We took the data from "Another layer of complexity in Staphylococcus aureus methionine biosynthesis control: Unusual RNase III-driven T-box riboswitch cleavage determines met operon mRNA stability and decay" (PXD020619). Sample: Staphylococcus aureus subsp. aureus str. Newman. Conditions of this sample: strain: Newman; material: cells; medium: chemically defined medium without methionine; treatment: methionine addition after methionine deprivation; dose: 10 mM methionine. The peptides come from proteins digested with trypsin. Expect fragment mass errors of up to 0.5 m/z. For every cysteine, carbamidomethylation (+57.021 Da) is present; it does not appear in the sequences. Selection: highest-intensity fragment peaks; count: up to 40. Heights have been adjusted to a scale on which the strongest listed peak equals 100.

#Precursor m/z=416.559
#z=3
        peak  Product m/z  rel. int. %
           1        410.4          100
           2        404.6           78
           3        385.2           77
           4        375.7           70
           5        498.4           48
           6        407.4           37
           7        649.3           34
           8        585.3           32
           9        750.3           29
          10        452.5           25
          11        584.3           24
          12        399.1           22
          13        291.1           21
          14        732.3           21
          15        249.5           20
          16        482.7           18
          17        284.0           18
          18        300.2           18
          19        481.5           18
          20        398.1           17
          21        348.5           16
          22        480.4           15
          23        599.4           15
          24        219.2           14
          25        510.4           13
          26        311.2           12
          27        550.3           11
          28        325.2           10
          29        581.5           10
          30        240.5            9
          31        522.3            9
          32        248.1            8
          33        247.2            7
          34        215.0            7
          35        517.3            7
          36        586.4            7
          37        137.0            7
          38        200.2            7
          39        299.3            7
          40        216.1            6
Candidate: DAHPEVTLTVR[Label:13C(6)15N(4)]
Estimated confidence: almost certain, 99%
Modified residues: a heavy SILAC label on R11
Monoisotopic mass: 1246.6545 Da
Matched intensity: 38%
Cleavages seen: 5 of 10
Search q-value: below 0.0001
Source protein: Organic hydroperoxide resistance protein-like (SAV0828, Q99VH8)
Protein's organism: Staphylococcus aureus
Precursor neutral mass: 1246.655 Da
Order not shown by the fragments: D1-E5, V10-R11
Peak assignments:
300.2: y_5++
325.2: b_6++
375.7: b_7++
385.2: y_3+
482.7: b_9++
498.4: y_4+
550.3: b_5+
599.4: y_5+
649.3: b_6+
732.3: b_7-H2O+
750.3: b_7+